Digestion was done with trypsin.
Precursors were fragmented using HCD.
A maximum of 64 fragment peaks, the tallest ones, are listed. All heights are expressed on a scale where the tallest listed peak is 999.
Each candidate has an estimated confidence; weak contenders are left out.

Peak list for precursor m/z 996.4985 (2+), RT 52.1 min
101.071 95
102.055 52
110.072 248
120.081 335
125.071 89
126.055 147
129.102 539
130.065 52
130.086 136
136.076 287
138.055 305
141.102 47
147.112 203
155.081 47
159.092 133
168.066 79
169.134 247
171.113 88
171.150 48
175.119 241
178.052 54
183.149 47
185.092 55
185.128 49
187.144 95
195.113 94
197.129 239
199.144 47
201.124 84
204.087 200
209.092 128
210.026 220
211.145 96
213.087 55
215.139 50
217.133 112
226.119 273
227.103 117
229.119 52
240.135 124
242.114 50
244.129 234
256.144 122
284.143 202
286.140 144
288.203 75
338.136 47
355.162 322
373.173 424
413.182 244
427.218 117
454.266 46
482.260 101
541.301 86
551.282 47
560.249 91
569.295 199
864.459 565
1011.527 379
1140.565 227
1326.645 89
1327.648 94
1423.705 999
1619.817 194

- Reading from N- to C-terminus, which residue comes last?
  R (arginine).

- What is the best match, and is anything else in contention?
  1) DKEPVPWEFPSSLAFSR (99%)

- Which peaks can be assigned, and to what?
  1423.705 y12, 864.459 y8, 373.173 b3, 1011.527 y9, 120.081 F immonium, 355.162 b3-H2O, 226.119 b2-H2O, 169.134 internal PV-CO, 413.182 internal PWE, 175.119 y1, 197.129 internal PV, 244.129 b2, 1140.565 y10, 569.295 b5, 1619.817 y14, 159.092 W immonium, 227.103 b2-NH3, 1327.648 y11 iso1, 560.249 internal PWEF, 1326.645 y11, 541.301 a5, 201.124 internal SL, 185.092 internal PS, 102.055 E immonium, 185.128 internal LA, 551.282 b5-H2O, 454.266 internal KEPV

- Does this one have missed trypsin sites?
  Cleavage was missed after K2, for a total of 1.

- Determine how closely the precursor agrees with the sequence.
  Calc. m/z 996.4967, error +1.8 ppm.

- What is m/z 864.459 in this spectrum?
  The peak at m/z 864.459 is y8: the last 8 residues (PSSLAFSR), charge 1+.

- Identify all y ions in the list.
  y1, y8, y9, y10, y11, y12 and y14.